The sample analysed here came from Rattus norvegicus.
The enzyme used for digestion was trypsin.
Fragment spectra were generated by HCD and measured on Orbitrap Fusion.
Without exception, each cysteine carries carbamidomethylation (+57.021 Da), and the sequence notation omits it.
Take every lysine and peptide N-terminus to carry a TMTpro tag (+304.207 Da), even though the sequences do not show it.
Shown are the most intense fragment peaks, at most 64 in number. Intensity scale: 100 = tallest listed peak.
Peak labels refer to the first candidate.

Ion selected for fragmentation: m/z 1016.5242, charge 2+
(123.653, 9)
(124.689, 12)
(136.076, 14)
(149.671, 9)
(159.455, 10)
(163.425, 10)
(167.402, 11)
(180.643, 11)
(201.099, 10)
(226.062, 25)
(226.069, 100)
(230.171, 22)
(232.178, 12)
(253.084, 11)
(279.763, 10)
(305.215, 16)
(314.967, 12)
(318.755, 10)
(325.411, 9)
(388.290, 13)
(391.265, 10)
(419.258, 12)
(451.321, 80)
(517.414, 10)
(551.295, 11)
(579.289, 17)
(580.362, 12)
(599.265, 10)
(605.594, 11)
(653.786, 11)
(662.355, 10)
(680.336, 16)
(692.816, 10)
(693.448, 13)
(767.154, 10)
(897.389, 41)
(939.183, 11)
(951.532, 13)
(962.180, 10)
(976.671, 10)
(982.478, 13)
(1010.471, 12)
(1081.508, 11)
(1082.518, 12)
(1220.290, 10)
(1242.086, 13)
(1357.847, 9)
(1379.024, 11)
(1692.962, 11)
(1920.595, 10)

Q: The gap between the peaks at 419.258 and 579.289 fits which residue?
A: With a residue mass of 160.031, cysteine (C) with carbamidomethylation matches the gap of 160.031.

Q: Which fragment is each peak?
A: y1 +K at 451.321 | y2 +E at 580.362 | y3 +L at 693.448 | y5 +EE at 951.532 | b1 +N at 419.258 | b2 +C at 579.289 | b3 +T at 680.336 | b5 +CG at 897.389 | b6 +L at 1010.471 | b7 +A at 1081.508 | a1 at 391.265 | a2 at 551.295 | a6 at 982.478 | whole tag at 305.215 | b7 isotope at 1082.518

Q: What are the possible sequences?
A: {"NCTCGLAEELEK": "99%"}

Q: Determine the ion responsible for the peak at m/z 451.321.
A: Ion y1 is the peak at m/z 451.321: the last residue (K), charge 1+.